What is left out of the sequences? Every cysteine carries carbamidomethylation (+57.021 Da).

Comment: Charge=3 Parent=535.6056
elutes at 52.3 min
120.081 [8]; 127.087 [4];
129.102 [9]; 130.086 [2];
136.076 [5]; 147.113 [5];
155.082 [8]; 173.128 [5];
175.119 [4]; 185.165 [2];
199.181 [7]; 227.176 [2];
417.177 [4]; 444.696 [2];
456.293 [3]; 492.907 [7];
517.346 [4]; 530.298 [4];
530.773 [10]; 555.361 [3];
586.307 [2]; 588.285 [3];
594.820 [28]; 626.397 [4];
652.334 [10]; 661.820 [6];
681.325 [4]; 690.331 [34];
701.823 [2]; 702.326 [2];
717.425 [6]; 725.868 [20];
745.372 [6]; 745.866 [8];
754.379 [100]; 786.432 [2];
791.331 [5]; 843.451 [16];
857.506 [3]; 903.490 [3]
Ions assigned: y13++ (754.38); y10++ (594.82); y12++ (725.87); y11++ (652.33); y1-H2O (129.10); b2 (155.08); imm(F) (120.08); y13-NH3++ (745.87); y6 (717.43); y13-H2O++ (745.37); y1 (147.11); a2 (127.09); b4 (417.18); y9++ (530.30); y4 (517.35); y8 (903.49); b6 (702.33); b8++ (444.70); y10-NH3++ (586.31); y1-NH3 (130.09)
Ranked matches:
1) PGFDERADAETLRK, confident
PTMs: none
Monoisotopic mass: 1603.7954 Da
Bond coverage: 9 of 13
Protein: Annexin A5 (ANXA5, P08758)
Position in protein: 13-26
Measured neutral mass: 1603.795 Da

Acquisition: The sample material stems from Homo sapiens. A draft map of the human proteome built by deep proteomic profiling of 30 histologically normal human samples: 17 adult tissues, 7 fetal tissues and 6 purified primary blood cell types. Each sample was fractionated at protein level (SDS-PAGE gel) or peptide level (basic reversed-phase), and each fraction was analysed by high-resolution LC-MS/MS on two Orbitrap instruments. Experimental condition: clinical group: histologically normal; time: fetal; material: gut; extract: basic reversed-phase peptide fractionation; method: basic reversed-phase fractionation, LTQ Orbitrap Elite; fraction: 03. Acquired with HCD fragmentation.